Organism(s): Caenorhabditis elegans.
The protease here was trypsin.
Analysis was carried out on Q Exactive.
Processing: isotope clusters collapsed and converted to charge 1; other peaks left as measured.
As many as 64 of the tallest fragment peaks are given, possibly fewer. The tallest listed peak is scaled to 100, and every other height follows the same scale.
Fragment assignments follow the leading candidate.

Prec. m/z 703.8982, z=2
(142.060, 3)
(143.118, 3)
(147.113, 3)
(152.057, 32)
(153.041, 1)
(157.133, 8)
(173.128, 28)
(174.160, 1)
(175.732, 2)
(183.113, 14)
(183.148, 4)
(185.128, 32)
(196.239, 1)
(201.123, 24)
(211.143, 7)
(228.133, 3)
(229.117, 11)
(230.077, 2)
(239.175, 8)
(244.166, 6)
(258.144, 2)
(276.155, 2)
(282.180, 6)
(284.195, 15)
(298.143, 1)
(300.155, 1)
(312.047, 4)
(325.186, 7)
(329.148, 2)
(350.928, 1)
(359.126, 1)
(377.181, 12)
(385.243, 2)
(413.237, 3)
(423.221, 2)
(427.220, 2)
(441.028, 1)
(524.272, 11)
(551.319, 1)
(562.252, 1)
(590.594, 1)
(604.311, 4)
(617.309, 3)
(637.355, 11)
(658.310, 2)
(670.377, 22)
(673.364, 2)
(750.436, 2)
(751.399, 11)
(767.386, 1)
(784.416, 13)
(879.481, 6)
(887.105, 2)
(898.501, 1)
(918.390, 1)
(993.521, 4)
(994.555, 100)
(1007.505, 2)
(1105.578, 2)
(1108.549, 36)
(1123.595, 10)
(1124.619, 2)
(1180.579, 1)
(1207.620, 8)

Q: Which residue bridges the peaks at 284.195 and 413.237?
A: Peak-to-peak difference 129.042; matches glutamate (E), residue mass 129.043.

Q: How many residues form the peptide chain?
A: Number of residues: 13.

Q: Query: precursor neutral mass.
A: From (m/z − 1.00728) × 2 we get 1405.782 Da.

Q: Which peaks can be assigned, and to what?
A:
147.113  y1
157.133  a2
183.148  internal PI-28
185.128  b2
201.123  internal VE-28
211.143  internal PI
228.133  internal IN
229.117  internal VE
244.166  y2
284.195  b3
300.155  internal AVE
325.186  internal PIN
385.243  a4
413.237  b4
427.220  internal PSEL
524.272  internal PSELP
670.377  y6
767.386  y7-17
784.416  y7
879.481  y8-18
994.555  y9
1105.578  y10-18
1123.595  y10

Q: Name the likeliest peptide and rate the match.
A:
1) LAVEPINPSELPK (confident)

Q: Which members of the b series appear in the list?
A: b2, b3 and b4.